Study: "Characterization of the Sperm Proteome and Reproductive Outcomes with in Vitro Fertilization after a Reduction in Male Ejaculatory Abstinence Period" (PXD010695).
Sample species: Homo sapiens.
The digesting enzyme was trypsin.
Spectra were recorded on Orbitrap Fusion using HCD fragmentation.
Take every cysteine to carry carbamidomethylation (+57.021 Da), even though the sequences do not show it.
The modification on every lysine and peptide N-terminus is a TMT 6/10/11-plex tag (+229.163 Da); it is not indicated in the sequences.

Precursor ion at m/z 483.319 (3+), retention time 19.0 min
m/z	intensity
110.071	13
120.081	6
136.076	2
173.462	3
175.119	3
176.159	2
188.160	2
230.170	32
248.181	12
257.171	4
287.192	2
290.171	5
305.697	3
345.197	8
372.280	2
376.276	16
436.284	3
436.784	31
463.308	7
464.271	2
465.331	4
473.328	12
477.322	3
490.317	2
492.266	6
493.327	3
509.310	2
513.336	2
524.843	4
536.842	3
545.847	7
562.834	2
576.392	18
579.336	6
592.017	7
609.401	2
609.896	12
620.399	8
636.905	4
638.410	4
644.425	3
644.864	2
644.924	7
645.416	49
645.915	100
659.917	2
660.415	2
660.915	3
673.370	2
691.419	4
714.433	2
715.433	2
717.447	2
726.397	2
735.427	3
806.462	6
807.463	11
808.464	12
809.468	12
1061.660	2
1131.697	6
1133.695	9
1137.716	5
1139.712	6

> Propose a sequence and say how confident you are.
GIKDLSK
How sure: probable

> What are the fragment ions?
[(376.276, "y1"), (463.308, "y2"), (576.392, "y3"), (691.419, "y4"), (524.843, "y5(2+)"), (287.192, "b1"), (436.784, "b4(2+)"), (493.327, "b5(2+)"), (536.842, "b6(2+)"), (372.280, "a2"), (230.170, "cleaved tag")]

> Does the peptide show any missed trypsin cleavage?
1, on the C-terminal side of K3.

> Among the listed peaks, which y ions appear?
y1, y2, y3, y4 and y5.

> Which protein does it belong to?
RalA-binding protein 1 (RALBP1, Q15311), residues 419 to 425; the same sequence is also encoded elsewhere (other genes: 3).

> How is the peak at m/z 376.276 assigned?
mz=376.276; ion=y1; description=the last residue (K), charge 1+